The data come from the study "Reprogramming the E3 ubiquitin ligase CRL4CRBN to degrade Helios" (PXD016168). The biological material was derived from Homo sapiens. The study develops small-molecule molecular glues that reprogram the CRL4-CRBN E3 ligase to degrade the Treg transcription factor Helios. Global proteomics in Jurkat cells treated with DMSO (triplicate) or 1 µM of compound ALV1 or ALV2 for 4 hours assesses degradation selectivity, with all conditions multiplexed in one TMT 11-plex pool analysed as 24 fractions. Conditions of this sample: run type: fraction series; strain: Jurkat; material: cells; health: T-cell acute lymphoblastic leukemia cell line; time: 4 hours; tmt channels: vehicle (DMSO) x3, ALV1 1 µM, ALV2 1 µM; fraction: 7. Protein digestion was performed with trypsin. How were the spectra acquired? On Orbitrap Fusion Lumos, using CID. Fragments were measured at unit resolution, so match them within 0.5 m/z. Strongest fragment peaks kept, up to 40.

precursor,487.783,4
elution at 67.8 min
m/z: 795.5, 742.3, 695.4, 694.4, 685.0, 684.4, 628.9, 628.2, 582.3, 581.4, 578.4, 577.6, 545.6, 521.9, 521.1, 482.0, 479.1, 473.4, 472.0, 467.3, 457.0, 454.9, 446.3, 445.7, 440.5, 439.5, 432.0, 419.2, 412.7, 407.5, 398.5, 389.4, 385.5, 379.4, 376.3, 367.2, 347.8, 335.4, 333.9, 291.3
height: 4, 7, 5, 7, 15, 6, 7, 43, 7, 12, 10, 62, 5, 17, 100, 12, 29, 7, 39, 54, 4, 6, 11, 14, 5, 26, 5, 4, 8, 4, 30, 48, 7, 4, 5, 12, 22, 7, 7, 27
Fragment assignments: y1 = 376.3, y2 = 473.4, y5(2+) = 439.5, y6(2+) = 521.1, y7(2+) = 577.6, y8(2+) = 628.2, y9(2+) = 684.4, b1 = 367.2, b3 = 581.4, b3(2+) = 291.3, b4 = 694.4, b5 = 795.5, b5(2+) = 398.5, b6(2+) = 454.9, b4(2+) or y6(3+) = 347.8
Peptide call: [+229.1629]-HVDLTLYTM[+15.9949]RPK[+229.1629] (99%)
Molecular formula: C82[13C]8H148N20[15N]2O23S; Calculated monoisotopic mass: 1947.1017 Da; Bonds covered: 8 of 11; Protein match: F-box/LRR-repeat protein 12 (FBXL12, Q9NXK8); Location: 46-57; Taxon: Homo sapiens; Neutral mass: 1947.103 Da